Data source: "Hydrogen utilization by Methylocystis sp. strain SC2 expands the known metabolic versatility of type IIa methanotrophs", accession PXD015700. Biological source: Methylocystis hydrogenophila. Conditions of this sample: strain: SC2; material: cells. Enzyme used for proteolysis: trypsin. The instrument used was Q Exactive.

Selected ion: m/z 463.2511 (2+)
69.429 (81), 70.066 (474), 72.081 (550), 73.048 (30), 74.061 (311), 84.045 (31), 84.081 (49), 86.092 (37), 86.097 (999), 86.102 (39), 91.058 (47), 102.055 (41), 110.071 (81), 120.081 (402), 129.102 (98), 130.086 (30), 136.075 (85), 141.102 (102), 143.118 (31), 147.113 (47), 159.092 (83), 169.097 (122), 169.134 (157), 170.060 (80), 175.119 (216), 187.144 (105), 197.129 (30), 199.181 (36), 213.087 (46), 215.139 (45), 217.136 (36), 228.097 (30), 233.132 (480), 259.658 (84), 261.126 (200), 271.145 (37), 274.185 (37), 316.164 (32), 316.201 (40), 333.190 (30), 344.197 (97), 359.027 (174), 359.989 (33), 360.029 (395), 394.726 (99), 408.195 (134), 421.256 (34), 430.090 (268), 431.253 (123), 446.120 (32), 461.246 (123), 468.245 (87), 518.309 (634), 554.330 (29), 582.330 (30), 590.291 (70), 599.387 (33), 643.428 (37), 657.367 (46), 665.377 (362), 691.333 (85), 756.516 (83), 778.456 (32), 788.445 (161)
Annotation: 70.066 imm P; 72.081 imm V; 86.097 imm L/I; 120.081 imm F; 175.119 y1; 197.129 b2-CH4SO; 233.132 a2; 259.658 y4^2; 261.126 b2; 274.185 y2; 333.190 y5^2; 344.197 b3-CH4SO; 408.195 b3; 421.256 y3; 431.253 precursor-CH4SO^2; 518.309 y4; 665.377 y5; 778.456 y6
Best candidate: M(ox)LFPFVR, 0.99
Formula: C45H68N10O9S
Cleavages seen: 6 of 6
From protein: Protein-export protein SecB (secB, A0ABX6EHH8)
Observed mass: 924.488 Da
Residues whose order the peaks leave open: none